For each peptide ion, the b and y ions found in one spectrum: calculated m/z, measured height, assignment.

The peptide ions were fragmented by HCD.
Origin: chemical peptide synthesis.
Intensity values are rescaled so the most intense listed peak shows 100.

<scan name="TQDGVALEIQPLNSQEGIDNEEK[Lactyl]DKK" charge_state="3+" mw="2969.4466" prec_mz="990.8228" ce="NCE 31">
<mz>147.113 230.114 275.208 345.140 390.235 402.162 501.230 572.267 590.351 685.352 719.393 814.394 848.436 853.397 958.466 962.479 1077.506 1079.037 1143.558 1190.590 1200.100 1235.619 1247.611 1371.177 1376.654 1379.717 1591.745 1594.807 1705.787 1915.924</mz>
<h>17 38 14 30 5 11 8 6 1 5 18 12 5 1 100 12 9 5 11 4 12 12 14 5 9 1 8 2 4 2</h>
<label>"y1" "b2" "y2" "b3" "y3" "b4" "b5" "b6" "y4" "b7" "y5" "b8" "y6" "y14++" "y16++" "y7" "y8" "y18++" "y19++" "y9" "y20++" "y21++" "y10" "y24++" "y11" "b13" "y13" "b15" "y14" "y16"</label>
</scan>

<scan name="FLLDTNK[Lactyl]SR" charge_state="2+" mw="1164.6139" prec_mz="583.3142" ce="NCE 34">
<mz>175.119 261.160 262.151 339.182 374.244 453.238 462.267 489.271 576.310 677.358 792.385 905.469 1018.553</mz>
<h>11 28 5 1 1 1 4 1 11 43 64 100 10</h>
<label>"y1" "b2" "y2" "y5++" "b3" "y7++" "y3" "b4" "y4" "y5" "y6" "y7" "y8"</label>
</scan>

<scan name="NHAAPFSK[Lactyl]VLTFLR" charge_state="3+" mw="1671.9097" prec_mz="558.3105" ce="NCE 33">
<mz>175.119 246.122 252.109 288.203 323.146 325.205 394.183 435.271 463.230 474.797 491.236 512.764 518.313 536.319 638.305 649.403 725.337 748.472 925.453 948.588 1024.521 1035.620</mz>
<h>17 2 19 6 24 1 66 20 3 1 6 1 2 58 22 100 13 62 23 11 8 9</h>
<label>"y1" "b5++" "b2" "y2" "b3" "y5++" "b4" "y3" "b8++" "y7++" "b5" "b9++" "y8++" "y4" "b6" "y5" "b7" "y6" "b8" "y7" "b9" "y8"</label>
</scan>

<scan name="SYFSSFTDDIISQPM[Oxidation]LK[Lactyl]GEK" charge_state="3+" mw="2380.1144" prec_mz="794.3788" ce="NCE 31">
<mz>147.113 251.103 333.177 397.210 398.171 572.235 646.377 723.879 890.465 905.451 1050.405 1105.556 1218.640 1276.573 1363.605</mz>
<h>63 58 83 9 94 14 26 20 100 7 60 29 26 14 11</h>
<label>"y1" "b2" "y3" "y6++" "b3" "b5" "y5" "y12++" "y7" "y15++" "b9" "y9" "y10" "b11" "b12"</label>
</scan>

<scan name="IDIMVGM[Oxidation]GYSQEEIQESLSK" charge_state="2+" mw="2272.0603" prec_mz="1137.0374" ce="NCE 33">
<mz>147.113 229.118 234.145 342.202 347.229 473.243 691.362 1062.531 1277.622</mz>
<h>30 48 27 100 26 22 21 36 33</h>
<label>"y1" "b2" "y2" "b3" "y3" "b4" "y6" "y9" "y11"</label>
</scan>

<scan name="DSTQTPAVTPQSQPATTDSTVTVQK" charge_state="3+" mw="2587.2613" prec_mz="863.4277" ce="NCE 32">
<mz>147.113 203.066 275.171 304.114 374.240 439.235 475.287 533.220 574.356 624.328 675.404 701.310 762.436 800.378 844.429 894.952 901.426 978.510 1028.531 1079.558 1150.595 1247.648 1341.628 1375.706 1462.738 1687.850</mz>
<h>11 13 16 11 7 1 31 68 16 47 4 10 18 25 46 5 24 34 17 26 3 100 1 12 3 4</h>
<label>"y1" "b2" "y2" "b3" "y3" "y8++" "y4" "b5" "y5" "y12++" "y6" "b7" "y7" "b8" "y16++" "y17++" "b9" "y9" "y20++" "y10" "y11" "y12" "b13" "y13" "y14" "y16"</label>
</scan>

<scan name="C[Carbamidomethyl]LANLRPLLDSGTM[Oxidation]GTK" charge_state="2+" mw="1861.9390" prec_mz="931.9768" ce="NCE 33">
<mz>147.113 248.160 305.182 452.217 697.319</mz>
<h>100 54 95 30 47</h>
<label>"y1" "y2" "y3" "y4" "y7"</label>
</scan>

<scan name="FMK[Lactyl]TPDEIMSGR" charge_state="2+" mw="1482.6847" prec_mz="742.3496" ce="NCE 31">
<mz>175.119 232.140 279.116 319.172 450.213 452.713 479.232 563.297 580.280 603.295 655.294 692.340 792.360 904.419 1005.467 1165.527 1205.583</mz>
<h>70 4 8 8 16 5 26 7 8 1 3 12 1 100 38 2 23</h>
<label>"y1" "y2" "b2" "y3" "y4" "y8++" "b3" "y5" "b4" "y10++" "b11++" "y6" "b6" "y8" "y9" "b9" "y10"</label>
</scan>

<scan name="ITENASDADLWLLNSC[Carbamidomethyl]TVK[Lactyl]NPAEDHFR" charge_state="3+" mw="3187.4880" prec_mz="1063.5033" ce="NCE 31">
<mz>175.119 215.139 322.187 344.182 436.206 458.225 459.246 493.228 529.262 574.273 593.286 616.294 642.820 703.316 774.353 871.406 873.897 917.385 985.449 986.981 1030.469 1080.021 1185.565 1216.548 1284.633 1308.118 1365.632 1366.143 1385.681 1434.161 1507.695 1545.711 1643.791 1803.822</mz>
<h>40 48 12 15 12 16 27 3 22 25 13 8 4 12 19 100 1 5 50 27 2 6 69 5 13 4 6 2 4 4 19 17 3 9</h>
<label>"y1" "b2" "y2" "b3" "y7++" "b4" "y3" "y8++" "b5" "y4" "y9++" "b6" "y10++" "y5" "y6" "y7" "y14++" "b9" "y8" "y16++" "b10" "y17++" "y9" "b11" "y10" "b23++" "b24++" "y23++" "y11" "b25++" "b26++" "y12" "b15" "b16"</label>
</scan>

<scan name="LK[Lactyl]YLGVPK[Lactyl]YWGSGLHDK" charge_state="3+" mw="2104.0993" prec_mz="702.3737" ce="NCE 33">
<mz>147.113 262.140 314.207 357.182 399.199 450.222 477.271 569.304 631.812 647.376 656.336 680.338 713.358 729.872 746.445 899.437 1043.614 1062.500 1262.616 1359.669 1515.759</mz>
<h>25 11 72 4 28 5 32 10 8 23 14 100 76 5 48 78 5 74 16 69 6</h>
<label>"y1" "y2" "b2" "y7++" "y3" "y8++" "b3" "y5" "y10++" "b5" "y6" "y11++" "y7" "y12++" "b6" "y8" "b8" "y9" "y10" "y11" "y13"</label>
</scan>

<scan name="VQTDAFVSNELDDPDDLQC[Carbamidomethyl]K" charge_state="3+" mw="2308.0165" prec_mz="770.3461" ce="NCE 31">
<mz>147.113 228.134 307.143 329.182 435.202 438.200 444.209 495.713 515.246 548.286 662.314 663.313 761.383 774.828 778.340 848.415 875.393 933.415 962.458 990.420 1041.452 1091.500 1105.447 1218.531 1319.611 1347.573 1548.648</mz>
<h>41 45 35 21 30 34 9 6 9 18 38 26 31 3 17 5 100 1 1 24 2 5 60 8 1 1 1</h>
<label>"y1" "b2" "y2" "b3" "y3" "y7++" "b4" "y8++" "b5" "y4" "b6" "y5" "b7" "y13++" "y6" "b8" "y7" "y16++" "b9" "y8" "y18++" "b10" "y9" "y10" "b12" "y11" "y13"</label>
</scan>

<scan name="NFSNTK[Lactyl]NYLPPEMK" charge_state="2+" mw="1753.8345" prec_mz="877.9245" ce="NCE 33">
<mz>147.113 262.119 278.153 504.249 601.301 714.385 878.400 991.492</mz>
<h>16 10 6 16 100 8 20 7</h>
<label>"y1" "b2" "y2" "y4" "y5" "y6" "b7" "y8"</label>
</scan>

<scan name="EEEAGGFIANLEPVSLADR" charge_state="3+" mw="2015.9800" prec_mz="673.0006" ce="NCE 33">
<mz>175.119 259.092 290.146 361.183 379.214 388.135 474.267 561.299 573.215 660.367 720.284 757.420 833.368 886.463 904.405 999.547 1018.448 1113.590 1131.532 1184.627</mz>
<h>25 5 2 6 9 3 5 22 4 9 11 100 5 19 4 7 4 6 2 3</h>
<label>"y1" "b2" "y2" "y3" "y7++" "b3" "y4" "y5" "b6" "y6" "b7" "y7" "b8" "y8" "b9" "y9" "b10" "y10" "b11" "y11"</label>
</scan>

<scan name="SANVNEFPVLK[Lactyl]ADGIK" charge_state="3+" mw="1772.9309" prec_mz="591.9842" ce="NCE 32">
<mz>147.113 159.076 159.113 260.197 273.119 317.218 372.188 408.745 432.245 486.231 503.282 506.806 615.273 703.398 762.342 808.438 814.420 816.483 859.394 915.551 1012.604 1159.672 1342.700 1402.758</mz>
<h>61 48 44 7 20 54 2 6 11 15 50 33 76 72 36 1 7 100 3 24 72 5 3 3</h>
<label>"y1" "b2" "y3++" "y2" "b3" "y3" "b4" "y7++" "y4" "b5" "y5" "y9++" "b6" "y6" "b7" "y14++" "b15++" "y7" "b8" "y8" "y9" "y10" "b12" "y12"</label>
</scan>